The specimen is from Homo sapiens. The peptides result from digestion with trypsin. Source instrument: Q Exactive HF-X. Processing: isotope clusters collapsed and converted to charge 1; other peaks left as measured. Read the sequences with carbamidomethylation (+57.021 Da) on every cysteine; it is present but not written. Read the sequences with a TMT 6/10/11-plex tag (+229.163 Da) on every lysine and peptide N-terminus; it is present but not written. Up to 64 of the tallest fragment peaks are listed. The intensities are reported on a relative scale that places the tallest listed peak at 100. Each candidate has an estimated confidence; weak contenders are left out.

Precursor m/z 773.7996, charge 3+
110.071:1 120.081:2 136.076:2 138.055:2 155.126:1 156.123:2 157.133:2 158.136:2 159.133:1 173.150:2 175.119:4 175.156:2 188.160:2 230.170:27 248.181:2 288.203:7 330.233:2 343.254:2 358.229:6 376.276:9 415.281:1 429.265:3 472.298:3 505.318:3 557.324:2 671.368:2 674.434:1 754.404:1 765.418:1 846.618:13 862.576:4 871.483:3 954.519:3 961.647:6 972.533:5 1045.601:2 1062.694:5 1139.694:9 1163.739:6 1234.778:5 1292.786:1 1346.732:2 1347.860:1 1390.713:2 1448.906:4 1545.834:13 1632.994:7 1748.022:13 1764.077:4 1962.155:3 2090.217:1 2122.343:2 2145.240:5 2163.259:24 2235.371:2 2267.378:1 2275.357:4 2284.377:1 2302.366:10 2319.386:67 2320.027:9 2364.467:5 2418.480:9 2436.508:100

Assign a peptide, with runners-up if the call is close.
  QAQNTVTLATSIKEK [99%]

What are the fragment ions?
mz,ion
376.276,y1
505.318,y2
862.576,y3
1062.694,y5
1163.739,y6
1234.778,y7
1347.860,y8
674.434,y8^2+
1448.906,y9
1962.155,y14
358.229,b1
429.265,b2
557.324,b3
671.368,b4
871.483,b6
972.533,b7
754.404,b5-18
954.519,b7-18
330.233,a1
2319.386,precursor
230.170,tag ion

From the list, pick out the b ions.
b1, b2, b3, b4, b6 and b7.

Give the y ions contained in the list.
y1, y2, y3, y5, y6, y7, y8, y9 and y14.

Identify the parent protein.
Citramalyl-CoA lyase, mitochondrial (CLYBL, Q8N0X4), residues 326 to 340.

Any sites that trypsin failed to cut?
The number of missed sites is 1: after K13.